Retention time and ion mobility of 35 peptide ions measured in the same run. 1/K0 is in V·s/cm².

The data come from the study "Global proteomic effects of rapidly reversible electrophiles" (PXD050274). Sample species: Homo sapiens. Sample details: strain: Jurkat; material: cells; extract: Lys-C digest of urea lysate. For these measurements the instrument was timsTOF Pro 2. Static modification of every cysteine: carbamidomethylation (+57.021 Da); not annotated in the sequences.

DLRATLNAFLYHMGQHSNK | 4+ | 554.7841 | 42.9 min | 0.800
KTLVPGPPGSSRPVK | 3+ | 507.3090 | 19.5 min | 0.855
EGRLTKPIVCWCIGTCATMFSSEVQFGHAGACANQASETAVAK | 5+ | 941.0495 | 38.7 min | 1.110
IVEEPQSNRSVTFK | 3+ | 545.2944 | 21.9 min | 0.848
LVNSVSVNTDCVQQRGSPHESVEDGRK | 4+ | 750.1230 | 21.2 min | 0.963
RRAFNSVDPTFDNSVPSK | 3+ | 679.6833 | 24.6 min | 0.873
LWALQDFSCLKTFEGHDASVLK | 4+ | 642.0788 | 42.3 min | 0.897
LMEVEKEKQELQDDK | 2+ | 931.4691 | 21.7 min | 1.157
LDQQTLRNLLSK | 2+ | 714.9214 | 33.8 min | 1.033
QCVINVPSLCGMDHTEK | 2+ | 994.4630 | 32.4 min | 1.148
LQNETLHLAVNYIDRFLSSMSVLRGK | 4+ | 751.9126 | 54.2 min | 0.967
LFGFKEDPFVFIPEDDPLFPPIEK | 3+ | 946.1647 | 53.3 min | 1.019
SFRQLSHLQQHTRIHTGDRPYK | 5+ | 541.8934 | 19.3 min | 0.871
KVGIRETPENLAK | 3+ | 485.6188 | 19.0 min | 0.814
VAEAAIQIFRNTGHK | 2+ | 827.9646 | 27.9 min | 1.114
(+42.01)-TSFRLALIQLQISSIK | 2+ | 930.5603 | 49.2 min | 1.202
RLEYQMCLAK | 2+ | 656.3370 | 25.8 min | 0.982
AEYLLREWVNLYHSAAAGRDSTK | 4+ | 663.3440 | 38.3 min | 0.905
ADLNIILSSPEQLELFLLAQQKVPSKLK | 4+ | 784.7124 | 49.3 min | 1.002
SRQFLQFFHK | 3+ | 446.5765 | 29.8 min | 0.741
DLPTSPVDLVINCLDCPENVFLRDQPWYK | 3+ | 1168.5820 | 55.6 min | 1.095
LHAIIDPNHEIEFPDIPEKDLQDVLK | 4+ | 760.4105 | 41.4 min | 1.029
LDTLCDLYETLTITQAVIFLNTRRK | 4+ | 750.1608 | 54.6 min | 0.956
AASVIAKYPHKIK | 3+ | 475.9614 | 17.8 min | 0.792
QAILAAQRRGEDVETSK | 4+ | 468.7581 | 18.4 min | 0.824
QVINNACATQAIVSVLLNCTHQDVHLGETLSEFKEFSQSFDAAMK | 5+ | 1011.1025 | 54.4 min | 1.176
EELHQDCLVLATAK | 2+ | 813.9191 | 27.0 min | 1.059
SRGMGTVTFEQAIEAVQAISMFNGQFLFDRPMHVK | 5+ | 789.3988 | 54.3 min | 0.992
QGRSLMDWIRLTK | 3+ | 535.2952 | 37.1 min | 0.820
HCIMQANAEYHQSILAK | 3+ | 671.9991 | 24.3 min | 0.954
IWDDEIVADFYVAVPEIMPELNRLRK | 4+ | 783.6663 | 52.8 min | 0.961
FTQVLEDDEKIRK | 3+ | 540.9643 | 22.3 min | 0.824
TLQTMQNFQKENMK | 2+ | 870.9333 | 24.2 min | 1.121
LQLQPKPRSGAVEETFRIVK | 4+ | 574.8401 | 27.6 min | 0.905
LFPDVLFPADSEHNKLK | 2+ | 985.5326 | 36.6 min | 1.195